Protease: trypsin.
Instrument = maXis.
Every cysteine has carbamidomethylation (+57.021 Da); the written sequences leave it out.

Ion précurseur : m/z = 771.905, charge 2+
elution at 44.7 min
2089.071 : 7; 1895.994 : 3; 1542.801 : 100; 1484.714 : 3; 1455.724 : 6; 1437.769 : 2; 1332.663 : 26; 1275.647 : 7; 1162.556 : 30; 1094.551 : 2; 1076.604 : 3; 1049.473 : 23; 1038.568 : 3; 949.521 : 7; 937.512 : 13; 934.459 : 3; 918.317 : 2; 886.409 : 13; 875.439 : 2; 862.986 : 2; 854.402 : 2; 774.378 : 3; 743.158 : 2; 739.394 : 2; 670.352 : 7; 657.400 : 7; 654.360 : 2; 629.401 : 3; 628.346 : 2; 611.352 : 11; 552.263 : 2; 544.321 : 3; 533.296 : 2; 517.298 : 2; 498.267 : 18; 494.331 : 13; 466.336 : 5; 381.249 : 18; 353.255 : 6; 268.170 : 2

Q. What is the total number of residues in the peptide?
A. 13 amino acid residues.

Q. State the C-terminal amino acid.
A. Arginine, R.

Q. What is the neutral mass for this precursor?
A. 1541.795 Da, found by subtracting 1.00728 from the m/z and multiplying the difference by 2.

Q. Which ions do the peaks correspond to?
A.
1542.801 precursor
1162.556 y9
1332.663 y11
1049.473 y8
381.249 b4
498.267 y4
494.331 b5
886.409 y7
611.352 y5
1275.647 y10
657.400 b6
353.255 a4
466.336 a5
629.401 a6

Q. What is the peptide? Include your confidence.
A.
- PIGLLYCDLPEPR (0.99)